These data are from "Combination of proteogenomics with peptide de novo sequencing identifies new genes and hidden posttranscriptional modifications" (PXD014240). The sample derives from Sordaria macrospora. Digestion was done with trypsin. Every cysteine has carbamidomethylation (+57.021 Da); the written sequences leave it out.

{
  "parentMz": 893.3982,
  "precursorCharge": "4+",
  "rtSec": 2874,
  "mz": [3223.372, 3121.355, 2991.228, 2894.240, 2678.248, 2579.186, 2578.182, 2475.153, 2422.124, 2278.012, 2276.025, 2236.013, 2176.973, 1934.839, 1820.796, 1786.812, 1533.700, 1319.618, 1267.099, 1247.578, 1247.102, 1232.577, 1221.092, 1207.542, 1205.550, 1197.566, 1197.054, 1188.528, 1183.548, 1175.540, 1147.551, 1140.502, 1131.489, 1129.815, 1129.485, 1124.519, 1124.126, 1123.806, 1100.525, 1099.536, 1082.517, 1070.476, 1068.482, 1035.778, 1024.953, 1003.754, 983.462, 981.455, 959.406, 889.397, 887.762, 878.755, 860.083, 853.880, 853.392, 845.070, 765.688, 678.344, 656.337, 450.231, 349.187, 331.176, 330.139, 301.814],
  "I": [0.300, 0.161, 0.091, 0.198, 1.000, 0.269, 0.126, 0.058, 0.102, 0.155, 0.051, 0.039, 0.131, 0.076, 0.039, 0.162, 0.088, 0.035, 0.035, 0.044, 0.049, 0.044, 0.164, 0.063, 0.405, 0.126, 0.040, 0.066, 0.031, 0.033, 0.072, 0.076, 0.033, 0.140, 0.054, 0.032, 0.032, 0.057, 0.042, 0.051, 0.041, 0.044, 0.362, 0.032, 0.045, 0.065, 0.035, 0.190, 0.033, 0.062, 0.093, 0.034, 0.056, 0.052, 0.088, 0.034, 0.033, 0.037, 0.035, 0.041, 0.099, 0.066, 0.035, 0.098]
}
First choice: GKYTIDGEEYHTELNDGDNTLHSGTNNWSFR, probability 0.90
Elemental formula: C153H220N44O56
Precursor mass error: -2.3 ppm
Protein's organism: Sordaria macrospora
Precursor neutral mass: 3569.564 Da
Annotated peaks: 330.14 internal TNN, 331.18 b3-H2O, 349.19 b3, 450.23 b4, 678.34 b6, 853.39 y15 2+, 959.41 y17-NH3 2+, 981.46 y8, 1068.48 y9, 1183.55 b21 2+, 1188.53 y10-NH3, 1205.55 y10, 1533.70 y13, 1820.80 y16, 1934.84 y17, 2176.97 y19, 2278.01 y20, 2578.18 y22, 2579.19 y22 isotope, 2991.23 y26-NH3, 3121.36 y27